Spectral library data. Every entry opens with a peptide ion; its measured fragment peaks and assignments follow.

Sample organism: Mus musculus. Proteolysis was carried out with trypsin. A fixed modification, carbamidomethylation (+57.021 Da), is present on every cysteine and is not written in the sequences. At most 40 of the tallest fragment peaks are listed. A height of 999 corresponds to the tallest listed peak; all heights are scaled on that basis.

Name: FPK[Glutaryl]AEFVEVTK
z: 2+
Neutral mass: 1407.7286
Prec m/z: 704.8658
# m/z,RelativeIntensity,label
248.154,64,
299.141,46,
341.198,42,
468.245,43,
469.207,40,
472.282,42,
484.279,42,
487.262,246,b3
513.278,47,
515.207,64,
523.281,45,
531.761,60,b8(2+)
581.828,47,
582.817,45,y9(2+)
595.807,52,
596.309,73,
596.779,67,
596.808,99,
609.333,104,
628.320,50,
629.297,42,
679.422,42,
687.347,151,b5
696.853,41,
698.313,60,
722.401,42,y6
779.386,434,
798.404,52,
852.440,43,
892.465,233,
915.445,150,b7-H2O
922.480,265,y8
933.482,86,b7
1022.516,65,
1022.536,46,
1092.569,85,
1165.635,48,
1261.668,233,y10
1363.714,273,
1408.735,999,parent
P(correct): 0.90